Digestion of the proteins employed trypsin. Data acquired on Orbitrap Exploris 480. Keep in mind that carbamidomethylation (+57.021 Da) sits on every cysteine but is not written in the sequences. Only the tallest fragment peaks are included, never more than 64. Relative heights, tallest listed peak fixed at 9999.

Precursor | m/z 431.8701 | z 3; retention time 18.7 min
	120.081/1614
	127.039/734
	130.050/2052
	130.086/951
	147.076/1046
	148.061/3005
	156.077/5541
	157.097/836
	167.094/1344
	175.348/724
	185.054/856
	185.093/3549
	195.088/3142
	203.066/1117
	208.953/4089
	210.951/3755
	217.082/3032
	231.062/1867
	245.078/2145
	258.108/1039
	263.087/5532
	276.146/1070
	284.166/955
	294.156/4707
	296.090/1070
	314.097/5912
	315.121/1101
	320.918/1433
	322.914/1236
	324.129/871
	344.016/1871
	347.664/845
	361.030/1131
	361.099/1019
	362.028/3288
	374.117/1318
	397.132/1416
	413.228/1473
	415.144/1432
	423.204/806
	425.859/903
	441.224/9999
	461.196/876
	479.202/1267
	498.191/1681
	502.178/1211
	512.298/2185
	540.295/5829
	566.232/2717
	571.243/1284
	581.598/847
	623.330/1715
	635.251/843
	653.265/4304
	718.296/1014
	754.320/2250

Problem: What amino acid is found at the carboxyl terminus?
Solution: Histidine, H.

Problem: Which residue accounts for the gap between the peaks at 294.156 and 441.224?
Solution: Here the gap is 147.068, a match for phenylalanine (F) with its residue mass of 147.068.

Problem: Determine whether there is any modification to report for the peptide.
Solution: Modifications to report: none.

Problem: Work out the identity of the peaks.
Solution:
- y1 +H, 156.077
- y4 +EGH, 479.202
- y5 +S, 566.232
- y6 +S, 653.265
- y7 +T, 754.320
- b2 +HG, 195.088
- b3 +V, 294.156
- b4 +F, 441.224
- b5 +V, 540.295
- y6-18, 635.251
- b3-18, 276.146
- b6-18, 623.330
- a2, 167.094
- a4, 413.228
- a5, 512.298
- int GV, 157.097
- int SE, 217.082
- int EGH, 324.129
- immonium F, 120.081

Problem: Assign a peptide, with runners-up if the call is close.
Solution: HGVFVTSSEGHH [almost certain]

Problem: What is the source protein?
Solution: DNA, SC003 (AO090003000346, Q2ULM8, Aspergillus oryzae), residues 113 to 124.

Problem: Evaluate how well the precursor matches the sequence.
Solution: m/z (calc) = 431.8705; error = -1.0 ppm.

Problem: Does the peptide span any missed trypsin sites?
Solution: None were missed.

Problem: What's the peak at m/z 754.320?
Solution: Ion y7 is the peak at m/z 754.320: the last 7 residues (TSSEGHH), charge 1+.